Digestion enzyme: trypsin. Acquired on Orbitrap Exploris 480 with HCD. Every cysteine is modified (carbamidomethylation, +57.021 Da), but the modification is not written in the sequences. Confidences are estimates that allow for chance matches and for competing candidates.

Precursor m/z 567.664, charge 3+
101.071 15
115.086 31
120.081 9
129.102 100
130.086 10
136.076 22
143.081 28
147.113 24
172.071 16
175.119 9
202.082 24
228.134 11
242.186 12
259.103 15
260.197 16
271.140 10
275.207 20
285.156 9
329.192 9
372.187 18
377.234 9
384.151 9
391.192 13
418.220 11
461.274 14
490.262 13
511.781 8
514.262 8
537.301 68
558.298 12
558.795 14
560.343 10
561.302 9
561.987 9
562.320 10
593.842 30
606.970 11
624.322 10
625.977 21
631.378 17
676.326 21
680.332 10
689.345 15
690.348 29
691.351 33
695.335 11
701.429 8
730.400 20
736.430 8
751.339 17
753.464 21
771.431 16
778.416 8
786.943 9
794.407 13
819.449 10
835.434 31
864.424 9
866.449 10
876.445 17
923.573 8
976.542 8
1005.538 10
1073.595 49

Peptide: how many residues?
Its length is 16 residues.

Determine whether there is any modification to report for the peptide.
Yes. What should be reported: oxidation on M10.

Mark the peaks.
  147.113 y1 +K
  275.207 y2 +K
  461.274 y4 +AD
  560.343 y5 +V
  631.378 y6 +A
  778.416 y7 +M[Oxidation]
  835.434 y8 +G
  418.220 y8^2+
  1005.538 y10 +GL
  624.322 y12^2+ +NQ
  730.400 y14^2+ +VI
  786.943 y15^2+ +I
  242.186 b2 +KI
  753.464 b7
  377.234 b7^2+
  923.573 b9 +LG
  129.102 y1-H2O
  130.086 y1-NH3
  771.431 y8-CH4SO
  558.298 y11-H2O^2+
  558.795 y11-NH3^2+
  736.430 b7-NH3
  562.320 b11-H2O^2+
  561.987 p-NH3^3+
  228.134 internal GLG
  101.071 imm. Q

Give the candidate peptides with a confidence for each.
KIVINQGLGM[Oxidation]AVADKK
Confidence in the match: 99%
Close rivals: nothing close
Probable co-eluting peptide: AASGNIIPSSTGAAKAVGK/3 at m/z 567.32, with b2 143.081, b6 514.262, y8 701.429, y11 976.542, y12 1073.595